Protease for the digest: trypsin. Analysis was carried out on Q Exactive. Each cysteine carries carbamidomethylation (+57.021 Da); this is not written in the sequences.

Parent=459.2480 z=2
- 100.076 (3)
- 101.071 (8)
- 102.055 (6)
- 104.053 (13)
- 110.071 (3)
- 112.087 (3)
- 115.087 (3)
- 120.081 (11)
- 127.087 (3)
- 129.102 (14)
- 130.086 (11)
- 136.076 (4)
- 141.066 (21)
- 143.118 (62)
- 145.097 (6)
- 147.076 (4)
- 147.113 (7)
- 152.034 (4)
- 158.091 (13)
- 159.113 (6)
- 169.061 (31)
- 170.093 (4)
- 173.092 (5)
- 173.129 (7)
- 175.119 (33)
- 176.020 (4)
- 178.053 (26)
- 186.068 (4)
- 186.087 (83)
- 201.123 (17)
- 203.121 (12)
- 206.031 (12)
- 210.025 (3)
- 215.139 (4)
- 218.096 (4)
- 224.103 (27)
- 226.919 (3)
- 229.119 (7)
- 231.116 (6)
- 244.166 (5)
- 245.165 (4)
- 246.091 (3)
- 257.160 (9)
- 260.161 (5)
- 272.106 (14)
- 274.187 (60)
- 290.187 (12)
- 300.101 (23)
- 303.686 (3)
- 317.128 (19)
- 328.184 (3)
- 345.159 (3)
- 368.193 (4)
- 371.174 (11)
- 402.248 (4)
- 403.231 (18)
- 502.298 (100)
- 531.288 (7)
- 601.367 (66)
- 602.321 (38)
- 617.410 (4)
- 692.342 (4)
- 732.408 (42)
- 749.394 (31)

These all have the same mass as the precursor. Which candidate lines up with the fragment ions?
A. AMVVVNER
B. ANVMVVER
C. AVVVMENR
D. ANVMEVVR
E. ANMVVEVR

It's E: ANMVVEVR.

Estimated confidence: high
Matched peaks: {"175.12": "y1", "274.19": "y2", "403.23": "y3", "502.30": "y4", "601.37": "y5", "732.41": "y6", "186.09": "b2", "317.13": "b3", "257.16": "y2-NH3", "169.06": "b2-NH3", "300.10": "b3-NH3", "158.09": "a2", "201.12": "int VE-CO", "203.12": "int MV-CO", "218.10": "int NM-CO", "229.12": "int VE", "231.12": "int MV", "246.09": "int NM", "328.18": "int VVE", "345.16": "int NMV", "102.06": "Imm-E", "104.05": "Imm-M", "112.09": "Imm-R-NH3"}